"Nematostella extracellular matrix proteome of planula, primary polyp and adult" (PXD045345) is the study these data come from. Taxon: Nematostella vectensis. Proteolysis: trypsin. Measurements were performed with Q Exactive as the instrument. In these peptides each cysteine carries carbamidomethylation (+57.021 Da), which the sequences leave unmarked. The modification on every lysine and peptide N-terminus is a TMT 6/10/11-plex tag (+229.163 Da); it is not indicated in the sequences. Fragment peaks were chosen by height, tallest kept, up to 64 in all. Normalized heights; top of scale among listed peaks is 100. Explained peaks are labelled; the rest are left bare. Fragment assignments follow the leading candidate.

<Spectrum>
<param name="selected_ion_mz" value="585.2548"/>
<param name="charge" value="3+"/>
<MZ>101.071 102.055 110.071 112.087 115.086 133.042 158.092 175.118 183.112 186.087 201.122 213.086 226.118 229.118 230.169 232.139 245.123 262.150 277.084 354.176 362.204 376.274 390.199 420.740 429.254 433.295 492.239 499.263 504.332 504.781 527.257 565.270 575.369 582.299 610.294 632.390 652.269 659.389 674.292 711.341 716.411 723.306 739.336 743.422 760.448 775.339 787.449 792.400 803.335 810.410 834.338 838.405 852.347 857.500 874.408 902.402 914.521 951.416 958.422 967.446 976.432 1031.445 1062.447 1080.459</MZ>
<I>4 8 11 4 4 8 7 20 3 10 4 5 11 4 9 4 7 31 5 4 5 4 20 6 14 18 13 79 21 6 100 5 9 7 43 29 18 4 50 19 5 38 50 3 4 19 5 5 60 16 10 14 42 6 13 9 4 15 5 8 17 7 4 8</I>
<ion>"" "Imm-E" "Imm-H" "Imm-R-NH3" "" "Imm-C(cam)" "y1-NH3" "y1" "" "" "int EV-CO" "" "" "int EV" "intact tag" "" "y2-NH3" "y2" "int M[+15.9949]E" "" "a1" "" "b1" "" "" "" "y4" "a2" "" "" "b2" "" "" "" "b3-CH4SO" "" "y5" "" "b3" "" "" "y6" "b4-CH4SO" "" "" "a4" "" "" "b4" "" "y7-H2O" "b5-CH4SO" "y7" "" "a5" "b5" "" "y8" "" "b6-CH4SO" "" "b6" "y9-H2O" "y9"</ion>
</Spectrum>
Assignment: CHM[+15.9949]EVEACTESR
Estimated confidence: 0.99
Also possible: none
Elemental formula: C65[13C]4H113N20[15N]O26S3
Calculated monoisotopic mass: 1752.7432 Da
Precursor mass error: -0.4 ppm
Matched intensity: 74%
From protein: Kazal-like domain-containing protein (NEMVEDRAFT_v1g107573, A7S7E5)
Protein positions: 143-154
Precursor neutral mass: 1752.743 Da